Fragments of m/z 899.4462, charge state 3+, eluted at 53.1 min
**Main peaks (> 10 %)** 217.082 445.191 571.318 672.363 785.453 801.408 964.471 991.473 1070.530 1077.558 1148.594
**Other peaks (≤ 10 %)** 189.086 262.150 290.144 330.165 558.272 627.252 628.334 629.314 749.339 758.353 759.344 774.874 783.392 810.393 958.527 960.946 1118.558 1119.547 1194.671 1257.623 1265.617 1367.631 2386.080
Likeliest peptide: SEIDLAEIKEEYQALYETPLADR - 0.99
Modifications: none | Theoretical neutral mass: 2695.3229 Da | Mass error: -2.3 ppm | Matched intensity: 71% | Bond coverage: 14 of 22 | From protein: Annexin (NEZAVI_LOCUS1850, A0A9P0GYC6) | Protein positions: 310-332 | Organism: Nezara viridula | Residues whose order the peaks leave open: S1-E2, I8-E11, Y12-Q13, P19-A21, D22-R23
Assignments: y8 (964.47) | y7 (801.41) | y5 (571.32) | y6 (672.36) | y9 (1077.56) | b2 (217.08) | b4 (445.19) | y10 (1148.59) | y7-H2O (783.39) | b6 (629.31) | a2 (189.09) | b14^2 (810.39) | b11 (1257.62) | b13^2 (774.87) | b7 (758.35) | b5 (558.27) | y2 (290.14) | b3 (330.17)

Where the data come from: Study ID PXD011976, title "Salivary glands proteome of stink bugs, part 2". The sample comes from Nezara viridula. Salivary glands from four mature females dissected, crushed and sonicated in extraction buffer; reduced, alkylated, cleaned up with a 2D Clean-Up Kit, digested in solution with trypsin; LC-MS/MS on Q Exactive Plus, positive ion mode. Conditions of this sample: material: salivary glands; sex and stage: mature female; extract: soluble protein extract, trypsin digest. Protein cleavage by trypsin. Measured on Q Exactive Plus.